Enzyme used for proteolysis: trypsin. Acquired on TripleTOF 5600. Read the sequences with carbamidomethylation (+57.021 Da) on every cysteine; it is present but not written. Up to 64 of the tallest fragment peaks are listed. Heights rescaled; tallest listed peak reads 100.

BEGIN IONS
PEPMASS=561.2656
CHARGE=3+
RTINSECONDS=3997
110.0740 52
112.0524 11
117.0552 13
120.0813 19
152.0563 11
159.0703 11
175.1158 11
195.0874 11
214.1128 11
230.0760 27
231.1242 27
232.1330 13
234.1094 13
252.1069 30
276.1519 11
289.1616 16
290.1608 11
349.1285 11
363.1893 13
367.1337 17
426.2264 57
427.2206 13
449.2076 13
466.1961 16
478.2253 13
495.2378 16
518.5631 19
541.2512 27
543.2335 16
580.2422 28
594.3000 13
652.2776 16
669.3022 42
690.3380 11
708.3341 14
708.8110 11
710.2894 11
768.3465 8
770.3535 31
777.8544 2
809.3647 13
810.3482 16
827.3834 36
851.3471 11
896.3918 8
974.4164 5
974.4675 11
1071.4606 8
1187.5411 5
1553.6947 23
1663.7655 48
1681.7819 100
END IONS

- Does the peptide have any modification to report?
  Negative.

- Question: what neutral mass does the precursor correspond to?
  With 1.00728 as the proton mass, (m/z − 1.00728) × 3 = 1680.775 Da.

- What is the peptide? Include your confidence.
  KHNDVNFGTQDHNR, firm, 99%

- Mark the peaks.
  m/z 110.0740: immonium H
m/z 120.0813: immonium F
m/z 175.1158: y1
m/z 230.0760: internal ND
m/z 252.1069: internal HN
m/z 289.1616: y2
m/z 367.1337: internal HND
m/z 426.2264: y3
m/z 495.2378: b4
m/z 518.5631: y13+++
m/z 541.2512: y4
m/z 594.3000: b5
m/z 652.2776: y5-NH3
m/z 669.3022: y5
m/z 690.3380: b6-H2O
m/z 708.3341: b6
m/z 708.8110: y12++
m/z 768.3465: y13-H2O++
m/z 770.3535: y6
m/z 809.3647: y7-H2O
m/z 810.3482: y7-NH3
m/z 827.3834: y7
m/z 1071.4606: y9-NH3
m/z 1187.5411: y10
m/z 1553.6947: y13
m/z 1681.7819: prec